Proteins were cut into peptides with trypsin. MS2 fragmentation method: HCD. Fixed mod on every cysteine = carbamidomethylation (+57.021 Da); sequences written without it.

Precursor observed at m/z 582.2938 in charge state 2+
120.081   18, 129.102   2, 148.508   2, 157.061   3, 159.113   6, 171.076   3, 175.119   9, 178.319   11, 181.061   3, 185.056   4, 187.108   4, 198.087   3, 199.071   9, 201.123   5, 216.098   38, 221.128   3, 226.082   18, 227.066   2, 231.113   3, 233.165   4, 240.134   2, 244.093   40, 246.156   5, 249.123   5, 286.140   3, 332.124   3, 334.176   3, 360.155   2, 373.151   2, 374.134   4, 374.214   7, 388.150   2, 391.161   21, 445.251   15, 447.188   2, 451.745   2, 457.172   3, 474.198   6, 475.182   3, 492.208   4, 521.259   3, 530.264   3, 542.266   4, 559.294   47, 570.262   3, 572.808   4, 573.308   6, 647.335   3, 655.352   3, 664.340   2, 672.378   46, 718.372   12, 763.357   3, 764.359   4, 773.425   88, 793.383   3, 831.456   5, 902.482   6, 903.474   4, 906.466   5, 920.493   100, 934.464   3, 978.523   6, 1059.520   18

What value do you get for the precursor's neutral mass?
The neutral mass is 1162.573 Da, from (m/z − 1.00728) × 2.

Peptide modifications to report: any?
The answer is no.

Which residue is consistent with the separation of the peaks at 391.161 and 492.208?
Observed difference: 101.047. Matching residue: threonine (T). Residue mass: 101.048.

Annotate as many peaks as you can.
y1 +R 175.119, y2 +A 246.156, y3 +Q 374.214, y4 +A 445.251, y5 +N 559.294, y6 +L 672.378, y7 +T 773.425, y8 +F 920.493, b2 +NE 244.093, b3 +F 391.161, b4 +T 492.208, y5-NH3 542.266, y6-NH3 655.352, y8-H2O 902.482, y8-NH3 903.474, y8-H2O 2+ 451.745, b2-H2O 226.082, b2-NH3 227.066, b3-H2O 373.151, b3-NH3 374.134, b4-H2O 474.198, b4-NH3 475.182, a2 216.098, internal FT-CO 221.128, internal FT-H2O 231.113, internal FT 249.123, imm F 120.081

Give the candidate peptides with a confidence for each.
- NEFTLNAQAR, probability 99%